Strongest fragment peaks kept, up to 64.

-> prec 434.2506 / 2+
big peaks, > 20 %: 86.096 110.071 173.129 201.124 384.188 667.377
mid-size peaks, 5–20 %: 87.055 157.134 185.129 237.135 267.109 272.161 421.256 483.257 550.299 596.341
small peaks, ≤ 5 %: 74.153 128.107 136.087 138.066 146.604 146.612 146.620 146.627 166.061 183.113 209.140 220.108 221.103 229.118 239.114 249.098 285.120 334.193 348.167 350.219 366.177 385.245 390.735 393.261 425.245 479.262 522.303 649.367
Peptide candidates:
  SLALVHEV, probability 0.99
PTMs: none
Chemical formula: C39H66N10O12
Precursor error: +0.6 ppm
Explained intensity: 89%
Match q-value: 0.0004
Protein match: Focadhesin (FOCAD, Q5VW36)
Position in protein: 869-876
Species: Homo sapiens
Precursor neutral mass: 866.487 Da
Annotated peaks:
imm(L/I): 86.10
imm(H): 110.07
internal-LA-CO: 157.13
a2: 173.13
b2-H2O: 183.11
internal-LA: 185.13
b2: 201.12
internal-VH-CO: 209.14
y2-H2O: 229.12
internal-VH: 237.14
internal-HE-CO: 239.11
internal-HE-H2O: 249.10
internal-HE: 267.11
b3: 272.16
y6++: 334.19
internal-LVH: 350.22
y3-H2O: 366.18
y3: 384.19
b4: 385.25
y7++: 390.74
internal-ALVH: 421.26
precursor-H2O++: 425.25
internal-LVHE: 479.26
y4: 483.26
y5: 596.34
y6-H2O: 649.37
y6: 667.38

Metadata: The sample under study is from Homo sapiens. Sample conditions: run type: fraction series; strain: SK-N-MC expressing HLA-A*02:01; material: cells; health: Ewing sarcoma; treatment: interferon gamma; dose: 100 IU/mL; time: 24 h; extract: HLA class I peptides (bb7.2 immunoprecipitation); fraction: 10. Peptides analyzed as is, no protease digest. MS instrument: Orbitrap Fusion | fragmentation: HCD.